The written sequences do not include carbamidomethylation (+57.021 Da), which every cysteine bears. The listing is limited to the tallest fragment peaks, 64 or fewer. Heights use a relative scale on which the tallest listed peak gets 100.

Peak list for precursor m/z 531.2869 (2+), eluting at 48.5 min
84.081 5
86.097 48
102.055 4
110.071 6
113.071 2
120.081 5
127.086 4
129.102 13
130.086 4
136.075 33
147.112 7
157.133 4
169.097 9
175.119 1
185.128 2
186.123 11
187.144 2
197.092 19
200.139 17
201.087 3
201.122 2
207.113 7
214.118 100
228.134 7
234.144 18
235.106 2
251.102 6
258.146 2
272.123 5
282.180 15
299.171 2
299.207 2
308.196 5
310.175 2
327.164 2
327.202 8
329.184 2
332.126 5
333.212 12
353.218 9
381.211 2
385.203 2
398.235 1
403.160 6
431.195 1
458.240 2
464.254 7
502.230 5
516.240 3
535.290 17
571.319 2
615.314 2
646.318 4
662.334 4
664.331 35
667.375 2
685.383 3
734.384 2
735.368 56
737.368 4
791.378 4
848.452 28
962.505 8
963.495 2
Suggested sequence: VNIAEAMVSK
Confidence: very high
Modifications: none
Theoretical neutral mass: 1060.5587 Da
Precursor mass error: +0.5 ppm
Share of listed intensity explained: 75%
Cleavages seen: 8 of 9
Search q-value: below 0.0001
Order taken from the database: V1-N2
Peak labels:
84.081 5 immonium K-NH3
86.097 48 immonium L/I
102.055 4 immonium E
110.071 6 ?
113.071 2 ?
120.081 5 ?
127.086 4 ?
129.102 13 y1-H2O
130.086 4 y1-NH3
136.075 33 ?
147.112 7 y1
157.133 4 internal IA-CO
169.097 9 ?
175.119 1 ?
185.128 2 internal IA
186.123 11 a2
187.144 2 ?
197.092 19 b2-NH3
200.139 17 internal NI-CO
201.087 3 internal AE
201.122 2 ?
207.113 7 ?
214.118 100 b2
228.134 7 internal NI
234.144 18 y2
235.106 2 ?
251.102 6 ?
258.146 2 ?
272.123 5 internal AEA
282.180 15 ?
299.171 2 internal NIA
299.207 2 a3
308.196 5 ?
310.175 2 b3-NH3
327.164 2 ?
327.202 8 b3
329.184 2 ?
332.126 5 internal EAM
333.212 12 y3
353.218 9 ?
381.211 2 b4-NH3
385.203 2 ?
398.235 1 b4
403.160 6 internal AEAM
431.195 1 internal EAMV
458.240 2 ?
464.254 7 y4
502.230 5 ?
516.240 3 ?
535.290 17 y5
571.319 2 ?
615.314 2 ?
646.318 4 y6-H2O
662.334 4 ?
664.331 35 y6
667.375 2 ?
685.383 3 ?
734.384 2 ?
735.368 56 y7
737.368 4 ?
791.378 4 ?
848.452 28 y8
962.505 8 ?
963.495 2 ?

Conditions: The sample under study is from Nasonia vitripennis. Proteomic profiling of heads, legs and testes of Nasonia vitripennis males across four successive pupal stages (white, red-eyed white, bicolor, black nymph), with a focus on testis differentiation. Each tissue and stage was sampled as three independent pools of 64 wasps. Proteolytic enzyme: trypsin. Analysis was carried out on Q Exactive HF.